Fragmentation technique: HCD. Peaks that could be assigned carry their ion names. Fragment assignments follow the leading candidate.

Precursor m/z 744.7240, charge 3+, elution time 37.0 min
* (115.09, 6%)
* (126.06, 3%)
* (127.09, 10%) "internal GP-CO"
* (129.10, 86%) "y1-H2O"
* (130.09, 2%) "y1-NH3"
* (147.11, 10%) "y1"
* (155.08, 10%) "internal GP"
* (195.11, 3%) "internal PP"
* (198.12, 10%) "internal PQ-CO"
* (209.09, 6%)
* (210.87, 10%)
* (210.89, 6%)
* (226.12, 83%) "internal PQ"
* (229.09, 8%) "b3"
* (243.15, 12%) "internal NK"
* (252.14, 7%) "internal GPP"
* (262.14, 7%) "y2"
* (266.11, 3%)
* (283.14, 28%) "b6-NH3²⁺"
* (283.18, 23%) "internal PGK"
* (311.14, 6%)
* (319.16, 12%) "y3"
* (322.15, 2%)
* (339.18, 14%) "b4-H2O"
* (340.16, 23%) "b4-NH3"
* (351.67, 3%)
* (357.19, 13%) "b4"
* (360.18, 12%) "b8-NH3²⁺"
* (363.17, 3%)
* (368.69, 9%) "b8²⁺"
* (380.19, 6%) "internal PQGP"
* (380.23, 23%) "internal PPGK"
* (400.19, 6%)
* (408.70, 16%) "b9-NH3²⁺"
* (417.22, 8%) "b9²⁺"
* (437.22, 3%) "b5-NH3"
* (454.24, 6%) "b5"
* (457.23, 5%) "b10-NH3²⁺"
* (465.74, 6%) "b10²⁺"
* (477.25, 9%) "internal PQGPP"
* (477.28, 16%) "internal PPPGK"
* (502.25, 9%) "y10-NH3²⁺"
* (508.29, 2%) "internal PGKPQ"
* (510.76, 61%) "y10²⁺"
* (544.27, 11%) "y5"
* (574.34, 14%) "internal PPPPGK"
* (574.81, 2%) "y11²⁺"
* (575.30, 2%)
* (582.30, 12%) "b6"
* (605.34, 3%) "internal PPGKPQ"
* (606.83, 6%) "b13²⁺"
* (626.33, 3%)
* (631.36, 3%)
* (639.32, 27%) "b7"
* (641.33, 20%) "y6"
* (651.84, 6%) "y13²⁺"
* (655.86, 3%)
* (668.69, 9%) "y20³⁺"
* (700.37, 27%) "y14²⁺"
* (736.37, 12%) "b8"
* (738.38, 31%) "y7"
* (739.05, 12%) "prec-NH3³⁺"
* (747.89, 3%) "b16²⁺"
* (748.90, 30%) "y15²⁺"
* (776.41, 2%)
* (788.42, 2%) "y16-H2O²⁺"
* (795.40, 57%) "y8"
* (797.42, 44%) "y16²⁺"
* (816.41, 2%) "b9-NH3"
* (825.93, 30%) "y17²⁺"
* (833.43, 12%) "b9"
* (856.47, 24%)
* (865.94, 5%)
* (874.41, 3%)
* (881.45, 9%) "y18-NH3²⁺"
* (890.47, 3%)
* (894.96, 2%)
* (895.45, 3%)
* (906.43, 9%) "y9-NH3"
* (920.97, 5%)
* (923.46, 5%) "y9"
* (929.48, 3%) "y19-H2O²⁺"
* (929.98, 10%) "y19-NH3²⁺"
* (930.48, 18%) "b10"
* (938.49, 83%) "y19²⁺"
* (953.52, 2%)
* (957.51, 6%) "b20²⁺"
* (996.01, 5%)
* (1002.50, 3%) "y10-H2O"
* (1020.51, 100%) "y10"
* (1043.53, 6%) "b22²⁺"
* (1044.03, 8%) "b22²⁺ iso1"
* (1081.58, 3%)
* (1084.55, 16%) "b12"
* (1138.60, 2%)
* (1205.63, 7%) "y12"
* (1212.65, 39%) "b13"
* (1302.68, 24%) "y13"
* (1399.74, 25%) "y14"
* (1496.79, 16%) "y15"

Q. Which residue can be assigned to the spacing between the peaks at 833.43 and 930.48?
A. Gap: 97.05 | Match: proline (P) | Residue mass: 97.05

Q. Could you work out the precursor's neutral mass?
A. The calculation (m/z − 1.00728) × 3 returns 2231.150 Da.

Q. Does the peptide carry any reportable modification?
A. No, there is none to report.

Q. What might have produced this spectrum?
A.
#1 GGNKPQGPPPPGKPQGPPPQGDK [secure, 99%]